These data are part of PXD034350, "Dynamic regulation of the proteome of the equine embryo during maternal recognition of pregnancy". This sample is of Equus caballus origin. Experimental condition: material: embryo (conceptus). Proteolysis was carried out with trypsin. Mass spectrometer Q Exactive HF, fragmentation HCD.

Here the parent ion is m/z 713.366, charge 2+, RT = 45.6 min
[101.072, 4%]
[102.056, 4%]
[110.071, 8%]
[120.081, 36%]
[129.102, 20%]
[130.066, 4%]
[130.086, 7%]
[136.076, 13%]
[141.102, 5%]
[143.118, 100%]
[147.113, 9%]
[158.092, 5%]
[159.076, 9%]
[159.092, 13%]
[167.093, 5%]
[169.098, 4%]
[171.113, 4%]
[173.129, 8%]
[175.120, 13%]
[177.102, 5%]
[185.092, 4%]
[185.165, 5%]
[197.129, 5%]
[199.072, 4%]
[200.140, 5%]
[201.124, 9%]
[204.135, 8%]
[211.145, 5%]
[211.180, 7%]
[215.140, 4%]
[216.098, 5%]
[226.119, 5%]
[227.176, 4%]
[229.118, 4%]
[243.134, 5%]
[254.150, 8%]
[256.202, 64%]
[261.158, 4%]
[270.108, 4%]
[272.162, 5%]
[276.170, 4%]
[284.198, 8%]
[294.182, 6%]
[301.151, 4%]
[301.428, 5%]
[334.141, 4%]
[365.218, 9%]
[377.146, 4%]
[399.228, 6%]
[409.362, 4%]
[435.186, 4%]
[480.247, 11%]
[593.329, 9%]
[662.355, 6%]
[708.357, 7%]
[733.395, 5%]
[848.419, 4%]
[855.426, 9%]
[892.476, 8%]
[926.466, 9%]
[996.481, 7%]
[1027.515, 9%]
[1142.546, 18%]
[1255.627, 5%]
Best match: (cam)-LLDTAFDLDAFK 0.90
Modifications: carbamidomethylation on the N-terminus; From protein: 2-oxoglutarate dehydrogenase complex component E1 (OGDH, F6WSE2); Residues: 1038-1049; Precursor neutral mass: 1424.717 Da; Order not fixed by the main ion series: none
Interpreted peaks:
120.081: F immonium
129.102: y1-H2O
130.086: y1-NH3
143.118: a1
147.113: y1
171.113: b1
201.124: LD-CO internal
229.118: LD internal
256.202: a2
276.170: y2-H2O
284.198: b2
294.182: y2
334.141: AFD internal
365.218: y3
399.228: b3
435.186: DTAF internal
480.247: y4
593.329: y5
708.357: y6
855.426: y7
926.466: y8
1027.515: y9
1142.546: y10
1255.627: y11